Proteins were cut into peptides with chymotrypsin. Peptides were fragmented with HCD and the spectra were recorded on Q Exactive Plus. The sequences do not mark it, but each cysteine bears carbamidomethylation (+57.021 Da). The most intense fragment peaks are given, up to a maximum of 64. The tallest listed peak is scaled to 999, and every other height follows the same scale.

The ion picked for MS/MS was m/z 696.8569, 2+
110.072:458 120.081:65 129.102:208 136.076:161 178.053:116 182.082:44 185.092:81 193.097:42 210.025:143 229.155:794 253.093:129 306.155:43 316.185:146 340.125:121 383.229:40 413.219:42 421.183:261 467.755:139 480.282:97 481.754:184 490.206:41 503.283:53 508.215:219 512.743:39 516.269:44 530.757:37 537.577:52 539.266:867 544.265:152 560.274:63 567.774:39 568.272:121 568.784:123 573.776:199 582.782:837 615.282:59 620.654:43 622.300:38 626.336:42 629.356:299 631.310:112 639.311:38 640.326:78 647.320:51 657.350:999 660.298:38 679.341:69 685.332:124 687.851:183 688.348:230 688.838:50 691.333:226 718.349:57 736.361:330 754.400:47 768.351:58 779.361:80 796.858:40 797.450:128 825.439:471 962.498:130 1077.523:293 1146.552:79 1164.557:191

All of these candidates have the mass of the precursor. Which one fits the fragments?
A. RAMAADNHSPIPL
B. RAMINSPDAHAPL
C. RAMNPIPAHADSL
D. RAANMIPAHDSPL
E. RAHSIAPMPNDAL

D

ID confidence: 99%
Annotated peaks:
110.072,immonium H
185.092,int SP
229.155,y2+
253.093,int HD
306.155,int PAH
316.185,y3+
340.125,int HDS
413.219,int MIPA
421.183,int PAHD
481.754,b9++
508.215,int PAHDS
516.269,a5+
530.757,b10-NH3++
539.266,b10++
544.265,b5+
568.272,y5+
573.776,b11-H2O++
582.782,b11++
622.300,b12-H2O++
629.356,a6+
631.310,b12++
639.311,y6+
640.326,b6-NH3+
657.350,b6+
687.851,precursor-H2O++
688.348,precursor-NH3++
718.349,y7-H2O+
736.361,y7+
754.400,b7+
825.439,b8+
962.498,b9+
1077.523,b10+
1146.552,b11-H2O+
1164.557,b11+